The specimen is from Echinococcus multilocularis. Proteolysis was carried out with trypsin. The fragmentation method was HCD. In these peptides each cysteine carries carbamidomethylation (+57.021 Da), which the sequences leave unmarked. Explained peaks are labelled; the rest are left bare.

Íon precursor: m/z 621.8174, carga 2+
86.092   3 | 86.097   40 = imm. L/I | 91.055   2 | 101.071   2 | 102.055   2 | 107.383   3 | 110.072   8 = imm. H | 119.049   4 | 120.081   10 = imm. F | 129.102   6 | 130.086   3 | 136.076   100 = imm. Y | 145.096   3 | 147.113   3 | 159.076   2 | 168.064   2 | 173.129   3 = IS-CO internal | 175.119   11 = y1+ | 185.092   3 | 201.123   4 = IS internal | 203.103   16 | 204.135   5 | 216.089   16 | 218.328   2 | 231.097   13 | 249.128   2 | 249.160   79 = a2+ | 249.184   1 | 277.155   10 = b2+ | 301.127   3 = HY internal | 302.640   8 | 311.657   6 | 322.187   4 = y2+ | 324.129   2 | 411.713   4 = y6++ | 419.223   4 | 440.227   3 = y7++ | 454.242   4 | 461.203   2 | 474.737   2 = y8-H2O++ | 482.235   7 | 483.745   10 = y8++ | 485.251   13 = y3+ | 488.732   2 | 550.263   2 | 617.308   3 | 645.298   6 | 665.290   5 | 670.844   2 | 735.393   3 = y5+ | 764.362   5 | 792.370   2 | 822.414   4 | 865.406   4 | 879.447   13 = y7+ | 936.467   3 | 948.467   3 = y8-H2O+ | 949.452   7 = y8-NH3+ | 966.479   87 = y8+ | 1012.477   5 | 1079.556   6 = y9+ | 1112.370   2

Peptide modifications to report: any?
The answer is no.

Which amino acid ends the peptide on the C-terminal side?
That is arginine (R).

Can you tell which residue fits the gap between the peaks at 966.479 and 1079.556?
gap=113.077; residue=leucine or isoleucine (L/I); residue mass=113.084

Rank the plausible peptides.
YISGSLHYFR, probability 99%
Likely co-fragmented peptide: TEFTVDMSGAGK (2+), giving y1+ 147.113, y2+ 204.135, b2+ 231.097, y5+ 419.223, y6+ 550.263, y7+ 665.290, y8+ 764.362, y9+ 865.406, y10+ 1012.477